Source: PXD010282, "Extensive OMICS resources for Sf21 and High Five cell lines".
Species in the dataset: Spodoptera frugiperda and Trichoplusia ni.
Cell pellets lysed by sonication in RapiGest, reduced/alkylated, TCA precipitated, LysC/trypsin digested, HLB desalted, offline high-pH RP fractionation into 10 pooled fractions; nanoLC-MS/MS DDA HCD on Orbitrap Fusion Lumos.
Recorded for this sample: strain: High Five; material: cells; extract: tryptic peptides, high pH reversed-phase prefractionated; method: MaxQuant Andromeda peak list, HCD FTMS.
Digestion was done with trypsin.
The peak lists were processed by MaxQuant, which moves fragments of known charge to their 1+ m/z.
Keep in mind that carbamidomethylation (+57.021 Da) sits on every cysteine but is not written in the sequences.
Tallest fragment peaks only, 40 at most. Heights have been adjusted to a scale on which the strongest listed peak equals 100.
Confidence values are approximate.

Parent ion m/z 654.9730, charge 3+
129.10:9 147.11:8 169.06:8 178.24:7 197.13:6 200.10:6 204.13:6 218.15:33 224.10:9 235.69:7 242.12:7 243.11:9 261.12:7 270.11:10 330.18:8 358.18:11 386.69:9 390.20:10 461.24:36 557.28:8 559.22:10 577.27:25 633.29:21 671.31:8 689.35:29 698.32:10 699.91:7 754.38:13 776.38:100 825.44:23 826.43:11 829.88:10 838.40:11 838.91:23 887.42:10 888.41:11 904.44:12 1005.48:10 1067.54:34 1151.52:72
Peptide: EGTPPYAQNTQSIDAGDAK
Assignment confidence: 0.99
Modified residues: none
Calculated monoisotopic mass: 1961.8967 Da
Mass error: +0.3 ppm
Explained intensity: 52%
Bond coverage: 9 of 18
Protein match: Heat shock 70 kDa protein 14 (LOC113505648, A0A7E5WVR9)
Position in protein: 409-427
Taxon: Trichoplusia ni
Ions assigned:
m/z 147.11: y_1
m/z 218.15: y_2
m/z 390.20: y_4
m/z 461.24: y_5
m/z 689.35: y_7
m/z 776.38: y_8
m/z 904.44: y_9
m/z 1005.48: y_10
m/z 838.40: y_16 2+
m/z 129.10: y_1-H2O
m/z 887.42: y_9-NH3
m/z 829.88: y_16-NH3 2+
m/z 169.06: b_2-H2O
m/z 270.11: b_3-H2O
m/z 698.32: b_7-H2O
m/z 200.10: internal-AQ
m/z 243.11: internal-QN
m/z 261.12: internal-PY
m/z 358.18: internal-PPY
m/z 671.31: internal-PPYAQN